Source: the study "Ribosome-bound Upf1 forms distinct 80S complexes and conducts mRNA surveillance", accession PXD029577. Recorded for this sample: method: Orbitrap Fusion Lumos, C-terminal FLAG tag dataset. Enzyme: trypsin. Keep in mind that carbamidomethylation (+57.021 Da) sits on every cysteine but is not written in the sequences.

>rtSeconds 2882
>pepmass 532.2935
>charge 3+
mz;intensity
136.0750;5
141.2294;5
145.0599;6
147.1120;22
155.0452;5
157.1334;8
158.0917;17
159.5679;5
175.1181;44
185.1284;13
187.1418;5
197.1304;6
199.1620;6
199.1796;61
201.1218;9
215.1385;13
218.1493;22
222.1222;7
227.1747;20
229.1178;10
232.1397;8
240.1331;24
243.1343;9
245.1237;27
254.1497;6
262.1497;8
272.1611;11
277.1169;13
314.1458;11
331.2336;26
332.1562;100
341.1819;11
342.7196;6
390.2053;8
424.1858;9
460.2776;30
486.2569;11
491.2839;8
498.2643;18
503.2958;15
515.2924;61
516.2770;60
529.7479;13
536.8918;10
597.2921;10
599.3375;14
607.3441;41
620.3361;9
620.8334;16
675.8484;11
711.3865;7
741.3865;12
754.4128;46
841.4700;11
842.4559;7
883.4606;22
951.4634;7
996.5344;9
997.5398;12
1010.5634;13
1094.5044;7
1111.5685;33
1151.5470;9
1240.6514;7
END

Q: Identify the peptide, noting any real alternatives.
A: LLEKDLEFFELAK, very strong

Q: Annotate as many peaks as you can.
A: 147.1120 = y1, 218.1493 = y2, 331.2336 = y3, 460.2776 = y4, 607.3441 = y5, 754.4128 = y6, 883.4606 = y7, 996.5344 = y8, 1111.5685 = y9, 620.3361 = y10 2+, 741.3865 = y12 2+, 227.1747 = b2, 599.3375 = b5, 841.4700 = b7, 201.1218 = y2-NH3, 675.8484 = y11-H2O 2+, 486.2569 = b8-NH3 2+, 199.1796 = a2, 424.1858 = int EFF

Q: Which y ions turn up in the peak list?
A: y1, y2, y3, y4, y5, y6, y7, y8, y9, y10 and y12.

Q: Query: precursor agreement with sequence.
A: A theoretical m/z of 532.2957 puts the error at -4.2 ppm.

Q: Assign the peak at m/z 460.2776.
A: The ion observed at m/z 460.2776 is y4. It represents the last 4 residues (ELAK), charge 1+.

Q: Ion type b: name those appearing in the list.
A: b2, b5 and b7.